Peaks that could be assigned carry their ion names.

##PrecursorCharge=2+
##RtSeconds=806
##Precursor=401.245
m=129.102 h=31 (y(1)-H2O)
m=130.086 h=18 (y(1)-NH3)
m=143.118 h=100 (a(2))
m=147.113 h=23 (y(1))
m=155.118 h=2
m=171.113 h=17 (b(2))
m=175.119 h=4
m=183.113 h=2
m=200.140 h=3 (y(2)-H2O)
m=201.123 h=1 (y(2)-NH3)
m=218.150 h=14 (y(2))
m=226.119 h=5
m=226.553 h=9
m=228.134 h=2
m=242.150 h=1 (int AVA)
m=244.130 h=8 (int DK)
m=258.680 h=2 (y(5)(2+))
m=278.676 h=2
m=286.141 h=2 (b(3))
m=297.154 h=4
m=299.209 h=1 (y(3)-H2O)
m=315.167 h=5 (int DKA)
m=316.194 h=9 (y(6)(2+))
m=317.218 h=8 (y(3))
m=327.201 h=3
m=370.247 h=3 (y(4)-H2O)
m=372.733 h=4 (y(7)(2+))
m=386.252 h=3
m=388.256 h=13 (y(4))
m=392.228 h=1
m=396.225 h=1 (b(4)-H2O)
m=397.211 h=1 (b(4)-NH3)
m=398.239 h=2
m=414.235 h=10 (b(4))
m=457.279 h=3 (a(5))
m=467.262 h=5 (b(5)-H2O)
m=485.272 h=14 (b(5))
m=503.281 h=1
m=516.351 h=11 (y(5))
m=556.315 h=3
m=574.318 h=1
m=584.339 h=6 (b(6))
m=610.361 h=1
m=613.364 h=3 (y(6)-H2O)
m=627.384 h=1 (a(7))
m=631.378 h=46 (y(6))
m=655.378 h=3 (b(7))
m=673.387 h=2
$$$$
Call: GIDKAVAK
Match confidence: 99%
Modified residues: none
Molecular formula: C35H64N10O11
Intensity explained: 89%
Cleavages seen: 7 of 7
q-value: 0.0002
Protein: Chaperonin GroEL (groL, A0ABX5QTC8)
Protein positions: 118-125
Order not fixed by the main ion series: none

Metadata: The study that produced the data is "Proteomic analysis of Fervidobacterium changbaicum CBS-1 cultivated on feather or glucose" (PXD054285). In terms of species, the sample is from Fervidobacterium changbaicum. Recorded for this sample: strain: CBS-1; genome: CP026721. Cleaved with trypsin. Mass spectrometer used: Orbitrap Exploris 480.